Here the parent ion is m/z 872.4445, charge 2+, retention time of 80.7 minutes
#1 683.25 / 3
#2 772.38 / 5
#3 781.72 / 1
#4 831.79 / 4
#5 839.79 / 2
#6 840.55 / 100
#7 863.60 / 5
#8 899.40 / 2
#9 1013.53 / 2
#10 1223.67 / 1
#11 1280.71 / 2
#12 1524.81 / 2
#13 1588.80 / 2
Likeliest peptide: [+229.1629]-SM[+15.9949]GPLNSEFC[+57.0215]K[+229.1629], 90%
Modified residues: a TMT 6/10/11-plex tag on the N-terminus, oxidation on M2, carbamidomethylation on C10 and a TMT 6/10/11-plex tag on K11
Molecular formula: C69[13C]8H124N16[15N]2O23S2
Calculated monoisotopic mass: 1742.8737 Da
Error: +0.4 ppm
Explained intensity: 9%
Source protein: phosphoenolpyruvate carboxykinase (GTP) (PAPYR_1883, A0ABQ8UUK3)
Fragment assignments:
m/z 683.25: y_3
m/z 1013.53: y_6
m/z 1223.67: y_8
m/z 1280.71: y_9
m/z 863.60: precursor-H2O^2

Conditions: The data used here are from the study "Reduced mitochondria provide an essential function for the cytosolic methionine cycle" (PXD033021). The sample was prepared from Paratrimastix pyriformis. Experimental condition: material: cells; tmt channels: differential centrifugation subcellular fractions (LOPIT). The protein sample was treated with trypsin for digestion. The peptide ions were fragmented by CID; the mass spectrometer was Orbitrap Fusion. MS2 resolution: low (0.5 m/z tolerance).